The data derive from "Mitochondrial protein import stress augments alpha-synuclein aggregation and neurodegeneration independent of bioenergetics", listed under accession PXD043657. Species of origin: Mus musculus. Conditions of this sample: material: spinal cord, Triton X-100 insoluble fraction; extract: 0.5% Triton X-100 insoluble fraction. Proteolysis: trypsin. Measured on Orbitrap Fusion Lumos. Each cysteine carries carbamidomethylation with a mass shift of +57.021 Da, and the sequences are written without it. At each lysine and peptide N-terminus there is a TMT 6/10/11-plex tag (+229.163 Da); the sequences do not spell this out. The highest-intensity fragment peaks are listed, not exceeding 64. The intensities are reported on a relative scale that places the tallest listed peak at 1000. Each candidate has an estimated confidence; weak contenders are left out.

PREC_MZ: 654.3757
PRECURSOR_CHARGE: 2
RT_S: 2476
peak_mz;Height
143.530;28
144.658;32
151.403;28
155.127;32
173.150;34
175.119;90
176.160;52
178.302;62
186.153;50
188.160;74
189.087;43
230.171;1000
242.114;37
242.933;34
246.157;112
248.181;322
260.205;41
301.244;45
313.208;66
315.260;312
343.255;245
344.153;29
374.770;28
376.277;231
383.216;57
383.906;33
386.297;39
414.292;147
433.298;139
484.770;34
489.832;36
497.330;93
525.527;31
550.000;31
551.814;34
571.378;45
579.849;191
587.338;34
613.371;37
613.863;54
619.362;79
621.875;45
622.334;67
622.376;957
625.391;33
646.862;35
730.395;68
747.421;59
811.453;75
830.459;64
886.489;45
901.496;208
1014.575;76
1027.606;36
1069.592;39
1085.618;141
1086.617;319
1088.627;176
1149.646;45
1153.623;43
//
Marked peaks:
  376.28 y1 +K
  433.30 y2 +G
  619.36 y4 +GE
  747.42 y5 +Q
  343.26 b1 +I
  414.29 b2 +A
  730.40 y5-NH3
  830.46 y6-CH4SO
  901.50 y7-CH4SO
  497.33 b3-CH4SO
  625.39 b4-CH4SO
  811.45 b6-CH4SO
  315.26 a1
  386.30 a2
  622.38 precursor-CH4SO++
  230.17 whole tag
Peptide call: IAM[Oxidation]QGEGK
How sure: 99%
Modifications: oxidation on M3 | Theoretical neutral mass: 1306.7321 Da | Mass error: +3.7 ppm | Share of listed intensity explained: 56% | Bonds covered: 6 of 7 | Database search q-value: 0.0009 | Organism: Mus musculus